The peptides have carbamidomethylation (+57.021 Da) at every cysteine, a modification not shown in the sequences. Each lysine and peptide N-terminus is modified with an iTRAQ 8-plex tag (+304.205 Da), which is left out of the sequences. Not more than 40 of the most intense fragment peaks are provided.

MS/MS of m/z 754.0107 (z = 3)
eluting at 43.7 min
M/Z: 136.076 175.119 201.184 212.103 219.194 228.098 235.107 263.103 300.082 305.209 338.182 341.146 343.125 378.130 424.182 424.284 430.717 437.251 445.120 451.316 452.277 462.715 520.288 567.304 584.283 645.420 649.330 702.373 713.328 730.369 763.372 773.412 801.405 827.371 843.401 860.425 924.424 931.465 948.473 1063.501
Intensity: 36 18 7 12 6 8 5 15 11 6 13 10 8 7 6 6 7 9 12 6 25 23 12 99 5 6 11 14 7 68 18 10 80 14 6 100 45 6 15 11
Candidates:
1) FDYAFDDSAPNEM(ox)VYR, 99%
Mods: oxidation on M13; Molecular formula: C94[13C]7H142N23[15N]O33S; Monoisotopic mass: 2259.0097 Da; Mass error: +0.3 ppm; Matched intensity: 90%; Backbone bonds with an ion: 13 of 15; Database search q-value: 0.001; Neutral mass: 2259.010 Da; Residues whose order the peaks leave open: D7-A9
Assignments: imm(Y) at 136.076 | y1 at 175.119 | PN internal at 212.103 | YA internal at 235.107 | FD internal at 263.103 | whole tag at 305.209 | y2 at 338.182 | PNE internal at 341.146 | FDD internal at 378.130 | a1 at 424.284 | y7-CH4SO^2 at 430.717 | y3 at 437.251 | b1 at 452.277 | y7^2 at 462.715 | y4-CH4SO at 520.288 | b2 at 567.304 | y4 at 584.283 | y5-CH4SO at 649.330 | a3 at 702.373 | y5 at 713.328 | b3 at 730.369 | y6-CH4SO at 763.372 | a4 at 773.412 | b4 at 801.405 | y6 at 827.371 | y7-CH4SO at 860.425 | y7 at 924.424 | y8-CH4SO at 931.465 | b5 at 948.473 | b6 at 1063.501

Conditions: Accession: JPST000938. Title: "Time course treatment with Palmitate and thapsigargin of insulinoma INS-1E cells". This one is from Rattus rattus. Experimental condition: material: INS-1E insulinoma cells; strain: INS-1E. The digestion used trypsin. Spectra were acquired by HCD fragmentation; the instrument was LTQ Orbitrap Velos.